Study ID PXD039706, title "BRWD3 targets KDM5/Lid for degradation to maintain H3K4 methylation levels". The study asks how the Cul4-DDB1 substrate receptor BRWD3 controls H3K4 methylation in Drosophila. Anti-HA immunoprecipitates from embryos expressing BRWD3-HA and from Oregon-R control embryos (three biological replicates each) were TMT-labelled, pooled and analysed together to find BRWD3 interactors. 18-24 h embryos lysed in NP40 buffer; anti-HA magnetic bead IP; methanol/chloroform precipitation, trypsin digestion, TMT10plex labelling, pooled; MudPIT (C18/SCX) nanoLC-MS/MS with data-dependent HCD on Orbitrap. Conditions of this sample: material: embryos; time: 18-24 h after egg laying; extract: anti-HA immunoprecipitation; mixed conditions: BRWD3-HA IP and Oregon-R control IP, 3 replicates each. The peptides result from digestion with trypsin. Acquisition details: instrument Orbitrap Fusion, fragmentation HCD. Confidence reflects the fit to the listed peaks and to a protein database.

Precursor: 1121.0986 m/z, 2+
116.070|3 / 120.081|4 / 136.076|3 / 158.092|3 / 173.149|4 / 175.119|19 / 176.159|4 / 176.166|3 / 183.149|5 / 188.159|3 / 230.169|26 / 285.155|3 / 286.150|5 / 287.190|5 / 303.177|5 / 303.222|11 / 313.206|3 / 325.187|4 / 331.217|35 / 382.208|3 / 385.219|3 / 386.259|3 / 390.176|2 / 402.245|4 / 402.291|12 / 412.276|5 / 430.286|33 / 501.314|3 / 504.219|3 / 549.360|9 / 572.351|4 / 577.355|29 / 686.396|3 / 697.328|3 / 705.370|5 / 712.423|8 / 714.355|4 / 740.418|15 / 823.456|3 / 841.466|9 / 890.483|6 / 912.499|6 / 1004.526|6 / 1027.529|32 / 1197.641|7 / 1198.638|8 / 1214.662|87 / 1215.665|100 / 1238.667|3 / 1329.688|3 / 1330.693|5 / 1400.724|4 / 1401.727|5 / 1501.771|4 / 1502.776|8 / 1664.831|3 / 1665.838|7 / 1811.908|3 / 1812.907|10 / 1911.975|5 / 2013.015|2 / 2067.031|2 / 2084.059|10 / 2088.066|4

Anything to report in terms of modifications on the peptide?
Yep: a TMT 6/10/11-plex tag on the N-terminus.

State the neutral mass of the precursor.
It comes to 2240.183 Da, via (m/z − 1.00728) × 2.

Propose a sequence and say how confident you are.
(tmt)-TVFYTADPINGFNAVVQR, very strong

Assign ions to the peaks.
- imm. F, 120.081
- imm. Y, 136.076
- y(1)-NH3, 158.092
- y(1), 175.119
- tag ion, 230.169
- internal ING, 285.155
- y(2)-NH3, 286.150
- y(2), 303.177
- a(1), 303.222
- internal PIN, 325.187
- b(1), 331.217
- internal PING, 382.208
- y(3)-NH3, 385.219
- internal GFNA, 390.176
- y(3), 402.245
- a(2), 402.291
- b(2)-H2O, 412.276
- b(2), 430.286
- y(4), 501.314
- a(3), 549.360
- y(5), 572.351
- b(3), 577.355
- y(6), 686.396
- a(4), 712.423
- b(4), 740.418
- b(5)-H2O, 823.456
- b(5), 841.466
- y(8), 890.483
- b(6), 912.499
- y(9), 1004.526
- b(7), 1027.529
- y(11)-NH3, 1197.641
- y(11)-NH3 isotope, 1198.638
- y(11), 1214.662
- y(11) isotope, 1215.665
- y(12), 1329.688
- y(12) isotope, 1330.693
- y(13), 1400.724
- y(13) isotope, 1401.727
- y(14), 1501.771
- y(15), 1664.831
- y(16), 1811.908

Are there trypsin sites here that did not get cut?
None.